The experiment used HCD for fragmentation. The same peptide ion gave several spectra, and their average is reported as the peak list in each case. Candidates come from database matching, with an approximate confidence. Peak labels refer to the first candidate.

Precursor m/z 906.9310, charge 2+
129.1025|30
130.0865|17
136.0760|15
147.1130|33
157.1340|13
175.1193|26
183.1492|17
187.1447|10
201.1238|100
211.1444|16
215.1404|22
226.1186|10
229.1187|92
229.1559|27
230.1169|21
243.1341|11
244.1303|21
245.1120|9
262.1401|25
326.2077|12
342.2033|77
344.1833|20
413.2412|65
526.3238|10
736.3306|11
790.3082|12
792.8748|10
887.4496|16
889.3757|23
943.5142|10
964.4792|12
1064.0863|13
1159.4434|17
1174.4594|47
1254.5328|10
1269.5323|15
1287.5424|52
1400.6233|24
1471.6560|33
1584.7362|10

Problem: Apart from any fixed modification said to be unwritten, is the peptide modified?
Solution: Yes, the peptide carries a sodium ion in place of a proton on D9.

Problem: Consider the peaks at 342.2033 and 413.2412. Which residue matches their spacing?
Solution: The step is 71.0379; alanine (A) has residue mass 71.0371 and matches it.

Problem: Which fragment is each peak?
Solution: 201.1238 a2 | 229.1187 b2 | 342.2033 b3 | 413.2412 b4 | 1287.5424 y11 | 1174.4594 y10 | 147.1130 y1 | 1471.6560 y13 | 129.1025 y1-H2O | 262.1401 y2 | 1400.6233 y12 | 215.1404 int. EL-CO | 244.1303 y2-H2O | 130.0865 y1-NH3 | 1269.5323 y11-H2O | 964.4792 b9 | 736.3306 y13++ | 243.1341 int. EL | 792.8748 y14++ | 526.3238 b5 | 1584.7362 y14 | 245.1120 y2-NH3

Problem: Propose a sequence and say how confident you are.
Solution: DIIAILGMDELSEEDK with a sodium ion in place of a proton (+21.982 Da) (unlocalised) (0.99)

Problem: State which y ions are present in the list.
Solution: y1, y2, y10, y11, y12, y13 and y14.

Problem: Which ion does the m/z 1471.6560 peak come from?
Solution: m/z 1471.6560 is y13: the last 13 residues (AILGMDELSEEDK), charge 1+.